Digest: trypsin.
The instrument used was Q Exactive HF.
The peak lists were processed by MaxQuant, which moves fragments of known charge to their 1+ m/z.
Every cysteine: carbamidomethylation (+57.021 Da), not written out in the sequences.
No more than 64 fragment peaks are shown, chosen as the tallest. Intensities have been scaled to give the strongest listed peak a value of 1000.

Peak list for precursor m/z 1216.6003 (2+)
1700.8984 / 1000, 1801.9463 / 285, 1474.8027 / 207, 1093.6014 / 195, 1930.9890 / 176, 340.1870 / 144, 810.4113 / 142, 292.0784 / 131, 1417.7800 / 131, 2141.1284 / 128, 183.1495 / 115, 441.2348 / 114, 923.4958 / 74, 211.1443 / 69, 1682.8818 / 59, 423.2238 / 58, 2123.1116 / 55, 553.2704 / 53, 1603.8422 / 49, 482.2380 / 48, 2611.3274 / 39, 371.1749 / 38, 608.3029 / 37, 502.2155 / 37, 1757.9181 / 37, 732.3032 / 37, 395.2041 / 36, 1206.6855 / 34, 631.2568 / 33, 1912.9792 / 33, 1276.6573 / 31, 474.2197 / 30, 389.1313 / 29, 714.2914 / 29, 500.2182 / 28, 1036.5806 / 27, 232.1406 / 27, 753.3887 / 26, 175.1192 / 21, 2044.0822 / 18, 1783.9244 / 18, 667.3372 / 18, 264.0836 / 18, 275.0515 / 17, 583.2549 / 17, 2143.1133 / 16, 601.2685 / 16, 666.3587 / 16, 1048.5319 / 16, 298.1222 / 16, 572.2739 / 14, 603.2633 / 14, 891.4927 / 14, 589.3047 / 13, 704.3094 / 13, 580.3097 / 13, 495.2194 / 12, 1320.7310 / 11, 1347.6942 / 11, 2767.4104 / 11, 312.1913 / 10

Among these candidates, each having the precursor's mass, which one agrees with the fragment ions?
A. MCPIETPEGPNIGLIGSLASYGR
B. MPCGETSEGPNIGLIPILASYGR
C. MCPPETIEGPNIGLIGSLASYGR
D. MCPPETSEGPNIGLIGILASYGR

MCPIETPEGPNIGLIGSLASYGR, candidate A.

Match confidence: confident, 99%
What each peak is: {"y1": 175.1192, "y2": 232.1406, "y3": 395.2041, "y4": 482.2380, "y5": 553.2704, "y6": 666.3587, "y7": 753.3887, "y8": 810.4113, "y9": 923.4958, "y10": 1036.5806, "y11": 1093.6014, "y12": 1206.6855, "y13": 1320.7310, "y14": 1417.7800, "y15": 1474.8027, "y16": 1603.8422, "y17": 1700.8984, "y18": 1801.9463, "y19": 1930.9890, "y20": 2044.0822, "y21": 2141.1284, "b2": 292.0784, "b3": 389.1313, "b4": 502.2155, "b5": 631.2568, "b6": 732.3032, "y17-H2O": 1682.8818, "y18-H2O": 1783.9244, "y19-H2O": 1912.9792, "y21-H2O": 2123.1116, "b6-H2O": 714.2914, "a2": 264.0836, "a4": 474.2197, "a5": 603.2633, "a6": 704.3094, "int(PI-CO)": 183.1495, "int(PI)": 211.1443, "int(PIE)": 340.1870, "int(CPI)": 371.1749, "int(PIET)": 441.2348, "int(PEGPN)": 495.2194, "int(CPIE)": 500.2182, "int(PEGPNI)": 608.3029}